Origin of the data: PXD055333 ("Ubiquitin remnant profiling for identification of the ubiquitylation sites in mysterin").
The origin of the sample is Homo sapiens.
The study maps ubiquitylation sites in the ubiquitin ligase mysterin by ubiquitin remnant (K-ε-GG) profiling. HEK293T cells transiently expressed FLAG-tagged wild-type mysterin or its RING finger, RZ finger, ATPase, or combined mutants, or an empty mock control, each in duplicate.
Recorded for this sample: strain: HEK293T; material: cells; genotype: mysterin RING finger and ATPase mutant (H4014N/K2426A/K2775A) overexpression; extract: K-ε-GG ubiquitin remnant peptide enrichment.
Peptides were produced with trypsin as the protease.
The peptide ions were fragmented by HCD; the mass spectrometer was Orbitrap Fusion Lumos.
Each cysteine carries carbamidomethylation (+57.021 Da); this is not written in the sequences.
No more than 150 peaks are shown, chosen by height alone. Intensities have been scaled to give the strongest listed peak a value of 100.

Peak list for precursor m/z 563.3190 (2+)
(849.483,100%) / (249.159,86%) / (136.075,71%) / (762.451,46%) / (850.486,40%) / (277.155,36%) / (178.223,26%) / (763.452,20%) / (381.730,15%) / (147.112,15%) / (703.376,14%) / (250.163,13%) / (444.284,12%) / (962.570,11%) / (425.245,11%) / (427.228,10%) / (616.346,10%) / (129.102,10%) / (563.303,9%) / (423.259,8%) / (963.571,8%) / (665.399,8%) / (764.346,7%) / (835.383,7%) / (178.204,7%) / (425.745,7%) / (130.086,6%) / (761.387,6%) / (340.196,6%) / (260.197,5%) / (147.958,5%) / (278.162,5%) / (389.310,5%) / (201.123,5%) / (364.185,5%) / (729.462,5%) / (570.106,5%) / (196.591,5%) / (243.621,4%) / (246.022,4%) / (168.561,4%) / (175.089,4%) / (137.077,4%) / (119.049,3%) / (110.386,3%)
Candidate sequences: {"YLSPK[+114.0429]YIK": "firm"}
Modifications: a diglycine remnant of ubiquitin on K5 | Calculated mass: 1124.6230 Da | Mass error: +0.4 ppm | Matched intensity: 82% | Cleavages seen: 7 of 7 | Protein match: Eukaryotic initiation factor 4A-I (EIF4A1, P60842) | Species: Homo sapiens | Precursor neutral mass: 1124.623 Da
Peak identities:
129.102 y1-H2O
130.086 y1-NH3
136.075 Imm-Y
137.077 Imm-Y iso1
147.112 y1
201.123 internal LS
249.159 a2
250.163 a2 iso1
260.197 y2
277.155 b2
340.196 internal PK[+114.0429]
364.185 b3
381.730 y5 2+
423.259 y3
425.245 y6 2+
425.745 y6 2+ iso1
427.228 internal SPK[+114.0429]
616.346 internal PK[+114.0429]YI
665.399 y4
703.376 b5
762.451 y5
763.452 y5 iso1
849.483 y6
850.486 y6 iso1
962.570 y7
963.571 y7 iso1